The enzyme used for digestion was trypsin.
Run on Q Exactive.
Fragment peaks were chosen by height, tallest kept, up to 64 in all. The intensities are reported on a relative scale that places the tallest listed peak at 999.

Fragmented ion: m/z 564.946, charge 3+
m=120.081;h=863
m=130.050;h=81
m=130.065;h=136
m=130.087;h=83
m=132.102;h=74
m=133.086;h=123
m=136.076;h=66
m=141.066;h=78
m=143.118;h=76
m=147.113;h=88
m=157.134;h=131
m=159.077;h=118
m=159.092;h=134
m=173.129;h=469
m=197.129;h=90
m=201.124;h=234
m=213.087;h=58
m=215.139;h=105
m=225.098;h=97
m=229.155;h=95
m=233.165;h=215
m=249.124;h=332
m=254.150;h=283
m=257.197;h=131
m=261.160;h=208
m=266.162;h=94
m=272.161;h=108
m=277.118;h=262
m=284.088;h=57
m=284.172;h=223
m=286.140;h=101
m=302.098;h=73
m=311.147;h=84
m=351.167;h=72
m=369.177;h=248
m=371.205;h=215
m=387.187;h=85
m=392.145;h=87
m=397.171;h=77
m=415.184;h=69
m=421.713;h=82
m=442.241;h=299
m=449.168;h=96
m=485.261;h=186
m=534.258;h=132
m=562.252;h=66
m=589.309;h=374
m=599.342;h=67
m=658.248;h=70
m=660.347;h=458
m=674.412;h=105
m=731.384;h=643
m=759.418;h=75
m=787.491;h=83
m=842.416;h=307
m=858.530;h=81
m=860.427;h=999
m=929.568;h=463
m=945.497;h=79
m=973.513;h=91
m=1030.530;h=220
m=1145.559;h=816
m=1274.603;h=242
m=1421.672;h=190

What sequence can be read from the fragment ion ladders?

The precursor m/z of 564.946 at charge 3+ translates to a neutral mass of 1691.816 Da.

The y ions, taken from the C-terminus, build up from water plus a proton (19.018):
y1 147.113: +128.095 = K
y2 284.172: +137.059 = H
y3 371.205: +87.033 = S
y4 442.241: +71.036 = A
y5 589.309: +147.068 = F
y6 660.347: +71.038 = A
y7 731.384: +71.037 = A
y8 860.427: +129.043 = E
y9 973.513: +113.086 = L/I
y10 1030.530: +57.017 = G
y11 1145.559: +115.029 = possibly D
y12 1274.603: +129.044 = E
y13 1421.672: +147.069 = F
The gap from the last y ion to the whole peptide (MH+) is 271.15, which corresponds to residues left unassigned

In the b series, reading runs from the N-terminus and begins at a proton (1.007):
b2 159.077: +158.070 = a gap that may be A + S, or G + T (this step gives no order)
b3 272.161: +113.084 = L/I

These singly charged ions give only part of the sequence: {158.070}LFE{115.029}GLEAAFASHK. Read L as L or I.

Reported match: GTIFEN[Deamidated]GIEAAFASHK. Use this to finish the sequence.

158.070: GT, 158.069 by calculation
115.029: N[Deamidated], 115.027 by calculation
The peptide's calculated mass is 1691.816 Da.

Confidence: high
Marked peaks:
120.081 → imm(F)
130.087 → y1-NH3
141.066 → b2-H2O
147.113 → y1
159.077 → b2
197.129 → internal TI-H2O
215.139 → internal TI
225.098 → internal SH
233.165 → internal IF-CO
249.124 → internal FE-CO
254.150 → b3-H2O
261.160 → internal IF
266.162 → y2-H2O
272.161 → b3
277.118 → internal FE
284.088 → internal EN[Deamidated]G-H2O
284.172 → y2
286.140 → internal N[Deamidated]GI
302.098 → internal EN[Deamidated]G
371.205 → y3
392.145 → internal FEN[Deamidated]
415.184 → internal EN[Deamidated]GI
421.713 → y8-H2O++
442.241 → y4
449.168 → internal FEN[Deamidated]G
589.309 → y5
660.347 → y6
731.384 → y7
842.416 → y8-H2O
860.427 → y8
973.513 → y9
1030.530 → y10
1145.559 → y11
1274.603 → y12
1421.672 → y13